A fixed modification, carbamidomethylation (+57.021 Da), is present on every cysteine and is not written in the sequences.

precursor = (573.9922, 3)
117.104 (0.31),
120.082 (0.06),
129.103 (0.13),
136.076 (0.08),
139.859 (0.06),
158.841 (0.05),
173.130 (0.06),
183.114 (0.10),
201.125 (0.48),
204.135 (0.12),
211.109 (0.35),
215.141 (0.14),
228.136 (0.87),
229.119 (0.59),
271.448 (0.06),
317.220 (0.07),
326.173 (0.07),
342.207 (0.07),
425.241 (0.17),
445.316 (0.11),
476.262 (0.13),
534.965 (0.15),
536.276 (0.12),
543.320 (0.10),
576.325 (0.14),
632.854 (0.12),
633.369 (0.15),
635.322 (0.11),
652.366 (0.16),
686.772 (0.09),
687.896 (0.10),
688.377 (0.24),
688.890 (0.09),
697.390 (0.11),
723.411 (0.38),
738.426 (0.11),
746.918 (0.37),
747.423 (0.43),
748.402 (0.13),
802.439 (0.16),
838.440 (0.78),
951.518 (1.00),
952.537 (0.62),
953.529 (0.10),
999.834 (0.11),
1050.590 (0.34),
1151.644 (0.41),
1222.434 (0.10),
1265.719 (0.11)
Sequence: VQVELTVLDYDKLGK
Conf.: secure, 99%
Modifications: none
Theoretical neutral mass: 1718.9455 Da
Precursor error: +5.4 ppm
Share of listed intensity explained: 74%
Backbone bonds with an ion: 11 of 14
Protein: Synaptotagmin-5 (SYT5, O00445)
Species: Homo sapiens
Precursor neutral mass: 1718.955 Da
Residues the ladder does not order: V1-Q2, Y10-D11, G14-K15
Identified fragments:
117.104 (0.31) <?>,
120.082 (0.06) <?>,
129.103 (0.13) <y1-18>,
136.076 (0.08) <Imm-Y>,
139.859 (0.06) <?>,
158.841 (0.05) <?>,
173.130 (0.06) <internal TV-28>,
183.114 (0.10) <internal TV-18>,
201.125 (0.48) <internal TV>,
204.135 (0.12) <y2>,
211.109 (0.35) <b2-17>,
215.141 (0.14) <internal LT>,
228.136 (0.87) <b2>,
229.119 (0.59) <internal VE>,
271.448 (0.06) <?>,
317.220 (0.07) <y3>,
326.173 (0.07) <?>,
342.207 (0.07) <internal VEL>,
425.241 (0.17) <?>,
445.316 (0.11) <y4>,
476.262 (0.13) <y8^2>,
534.965 (0.15) <?>,
536.276 (0.12) <?>,
543.320 (0.10) <y5-17>,
576.325 (0.14) <y10^2>,
632.854 (0.12) <y11^2>,
633.369 (0.15) <?>,
635.322 (0.11) <?>,
652.366 (0.16) <b6-18>,
686.772 (0.09) <?>,
687.896 (0.10) <?>,
688.377 (0.24) <y12-18^2>,
688.890 (0.09) <?>,
697.390 (0.11) <y12^2>,
723.411 (0.38) <y6>,
738.426 (0.11) <?>,
746.918 (0.37) <y13^2>,
747.423 (0.43) <y13^2 M+1>,
748.402 (0.13) <?>,
802.439 (0.16) <y14-17^2>,
838.440 (0.78) <y7>,
951.518 (1.00) <y8>,
952.537 (0.62) <?>,
953.529 (0.10) <?>,
999.834 (0.11) <?>,
1050.590 (0.34) <y9>,
1151.644 (0.41) <y10>,
1222.434 (0.10) <?>,
1265.719 (0.11) <?>

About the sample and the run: The sample originates from Homo sapiens. The peptides result from digestion with trypsin. Fragmentation | HCD.